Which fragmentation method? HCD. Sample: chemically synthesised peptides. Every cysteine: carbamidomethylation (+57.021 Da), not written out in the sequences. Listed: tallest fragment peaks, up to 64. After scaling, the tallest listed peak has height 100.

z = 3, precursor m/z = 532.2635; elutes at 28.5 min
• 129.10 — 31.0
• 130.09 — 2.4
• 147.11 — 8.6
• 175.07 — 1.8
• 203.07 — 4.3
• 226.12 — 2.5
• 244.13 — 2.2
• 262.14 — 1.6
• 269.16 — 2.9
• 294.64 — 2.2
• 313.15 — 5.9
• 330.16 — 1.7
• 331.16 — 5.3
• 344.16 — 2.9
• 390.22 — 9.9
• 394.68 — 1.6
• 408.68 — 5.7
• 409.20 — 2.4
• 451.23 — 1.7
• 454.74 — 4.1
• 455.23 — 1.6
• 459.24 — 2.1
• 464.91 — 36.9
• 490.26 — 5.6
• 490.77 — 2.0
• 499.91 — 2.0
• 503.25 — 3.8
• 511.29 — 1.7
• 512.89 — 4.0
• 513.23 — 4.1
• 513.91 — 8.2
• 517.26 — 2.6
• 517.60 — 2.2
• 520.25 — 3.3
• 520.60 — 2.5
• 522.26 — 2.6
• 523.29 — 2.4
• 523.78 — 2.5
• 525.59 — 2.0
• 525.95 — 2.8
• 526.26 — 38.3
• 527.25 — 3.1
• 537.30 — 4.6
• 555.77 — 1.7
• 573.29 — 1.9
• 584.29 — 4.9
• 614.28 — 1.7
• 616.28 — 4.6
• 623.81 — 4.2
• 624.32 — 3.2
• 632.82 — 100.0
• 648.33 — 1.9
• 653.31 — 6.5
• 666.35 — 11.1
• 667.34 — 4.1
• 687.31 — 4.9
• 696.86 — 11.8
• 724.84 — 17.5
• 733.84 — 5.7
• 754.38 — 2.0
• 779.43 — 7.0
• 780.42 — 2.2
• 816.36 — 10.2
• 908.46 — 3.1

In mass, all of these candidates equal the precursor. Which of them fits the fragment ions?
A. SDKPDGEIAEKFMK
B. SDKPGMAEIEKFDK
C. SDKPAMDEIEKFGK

SDKPGMAEIEKFDK, option B. The b and y ion matches total 8 for A, 23 for B and 8 for C.

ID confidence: 99%
Ions assigned: 632.82 y11++; 526.26 precursor-H2O+++; 464.91 y12+++; 129.10 y1-H2O; 724.84 b13++; 696.86 y12++; 666.35 y5; 816.36 b8; 390.22 y6++; 147.11 y1; 779.43 y6; 313.15 b3-H2O; 408.68 b8++; 490.26 y8++; 331.16 b3; 687.31 b7; 584.29 y10++; 616.28 b6; 537.30 y4; 203.07 b2; 623.81 y11-H2O++; 454.74 y7++; 503.25 y13+++; 908.46 y7; 344.16 b7++; 269.16 y4++; 409.20 y3; 130.09 y1-NH3; 244.13 y2-H2O; 754.38 y13++; 648.33 y5-H2O; 175.07 a2; 262.14 y2